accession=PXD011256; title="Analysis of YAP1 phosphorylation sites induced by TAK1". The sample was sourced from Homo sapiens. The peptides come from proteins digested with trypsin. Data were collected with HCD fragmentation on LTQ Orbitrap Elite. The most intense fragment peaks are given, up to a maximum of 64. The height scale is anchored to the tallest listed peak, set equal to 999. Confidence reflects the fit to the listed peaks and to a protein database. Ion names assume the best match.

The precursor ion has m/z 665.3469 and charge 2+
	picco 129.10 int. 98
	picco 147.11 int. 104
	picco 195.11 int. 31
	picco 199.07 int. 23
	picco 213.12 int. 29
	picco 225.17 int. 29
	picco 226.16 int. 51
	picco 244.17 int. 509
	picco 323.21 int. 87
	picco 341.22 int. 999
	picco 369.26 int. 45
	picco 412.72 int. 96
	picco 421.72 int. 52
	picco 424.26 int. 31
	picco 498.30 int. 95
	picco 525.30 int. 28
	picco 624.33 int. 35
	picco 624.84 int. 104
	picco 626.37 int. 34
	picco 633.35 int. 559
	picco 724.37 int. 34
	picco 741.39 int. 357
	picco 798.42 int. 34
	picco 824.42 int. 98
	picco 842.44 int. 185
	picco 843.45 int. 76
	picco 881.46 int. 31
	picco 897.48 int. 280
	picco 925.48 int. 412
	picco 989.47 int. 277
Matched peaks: 147.11 [y(1) +K]; 244.17 [y(2) +P]; 341.22 [y(3) +P]; 369.26 [b(3) +RIV]; 498.30 [b(4) +E]; 626.37 [b(5) +Q]; 741.39 [b(6) +D]; 842.44 [b(7) +T]; 421.72 [b(7)(2+)]; 989.47 [b(8) +M(+15.99)]; 129.10 [y(1)-H2O]; 226.16 [y(2)-H2O]; 323.21 [y(3)-H2O]; 424.26 [y(4)-CH4SO]; 525.30 [y(5)-CH4SO]; 724.37 [b(6)-NH3]; 824.42 [b(7)-H2O]; 412.72 [b(7)-H2O(2+)]; 925.48 [b(8)-CH4SO]; 633.35 [p-CH4SO(2+)]; 195.11 [int PP]
Sequence: RIVEQDTM(+15.99)PPK
Assignment confidence: 0.99
Modified residues: oxidation on M8; Matched intensity: 87%; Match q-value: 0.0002; Measured neutral mass: 1328.679 Da; Order taken from the database: R1-V3